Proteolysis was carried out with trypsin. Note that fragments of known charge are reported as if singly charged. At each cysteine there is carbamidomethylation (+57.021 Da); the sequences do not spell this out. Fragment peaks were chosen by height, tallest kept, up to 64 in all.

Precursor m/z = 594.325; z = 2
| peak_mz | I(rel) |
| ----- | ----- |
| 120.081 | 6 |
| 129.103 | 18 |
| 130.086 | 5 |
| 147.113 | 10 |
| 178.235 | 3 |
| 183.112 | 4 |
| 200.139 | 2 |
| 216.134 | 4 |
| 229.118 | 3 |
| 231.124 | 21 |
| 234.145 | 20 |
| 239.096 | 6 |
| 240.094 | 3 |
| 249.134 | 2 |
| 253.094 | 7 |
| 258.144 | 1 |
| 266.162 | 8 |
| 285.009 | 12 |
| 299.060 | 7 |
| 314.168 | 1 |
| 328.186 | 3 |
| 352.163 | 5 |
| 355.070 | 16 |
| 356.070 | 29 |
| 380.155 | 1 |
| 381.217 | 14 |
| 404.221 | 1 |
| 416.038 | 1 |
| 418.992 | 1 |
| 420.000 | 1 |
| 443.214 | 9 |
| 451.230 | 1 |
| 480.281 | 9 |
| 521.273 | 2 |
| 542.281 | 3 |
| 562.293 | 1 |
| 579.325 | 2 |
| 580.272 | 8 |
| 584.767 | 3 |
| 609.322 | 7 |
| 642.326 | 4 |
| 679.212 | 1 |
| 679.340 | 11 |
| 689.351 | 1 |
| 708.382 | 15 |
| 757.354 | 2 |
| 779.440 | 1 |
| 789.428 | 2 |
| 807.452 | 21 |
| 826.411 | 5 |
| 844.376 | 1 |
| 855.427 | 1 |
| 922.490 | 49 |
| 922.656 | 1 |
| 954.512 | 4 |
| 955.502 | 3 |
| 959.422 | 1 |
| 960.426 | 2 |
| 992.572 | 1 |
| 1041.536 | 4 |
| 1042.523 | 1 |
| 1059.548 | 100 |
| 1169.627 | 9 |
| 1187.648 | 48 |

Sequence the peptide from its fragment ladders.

Precursor (2+) at m/z 594.325: neutral mass 1186.635 Da.

From the C-terminus, the y series, with water plus one proton (19.018) as its origin:
y1 147.113: +128.095 = K
y2 234.145: +87.032 = S
y3 381.217: +147.072 = F
y4 480.281: +99.064 = V
y5 609.322: +129.041 = E
y(n) 922.490: +313.168 = a gap, not read here
y(n) 1059.548: +137.058 = H
Mass difference, last y ion to MH+: 128.09 = K

b series (read from the N-terminus; start 1.007, a proton):
b2 266.162: +265.155 = perhaps H + K (order unknown)
b(n) 579.325: +313.163 = a gap, not read here
b(n) 954.512: +375.187 = a gap, not read here
b(n) 1041.536: +87.024 = S
Step from the final b ion to the whole peptide (MH+ - H2O): 128.10 = K

Together the steps give KH(313.163 Da)EVFSK, with each open stretch written as its mass.

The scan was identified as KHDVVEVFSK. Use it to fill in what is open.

The gap of 313.163 is DVV, calculated 313.164.
Its calculated mass is 1186.635 Da, and the precursor gives 1186.635.

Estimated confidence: 99%
Assigned peaks:
ion	m/z
immonium F	120.081
y1-H2O	129.103
y1-NH3	130.086
y1	147.113
y2-H2O	216.134
int. VE	229.118
y2	234.145
b2-NH3	249.134
int. HD	253.094
b2	266.162
int. VVE	328.186
int. HDV	352.163
y3	381.217
b7++	404.221
int. DVVE	443.214
int. HDVV	451.230
y4	480.281
b9++	521.273
b5-NH3	562.293
b5	579.325
y5	609.322
b7-H2O	789.428
y8	922.490
b8	954.512
b9	1041.536
y9-NH3	1042.523
y9	1059.548
precursor	1187.648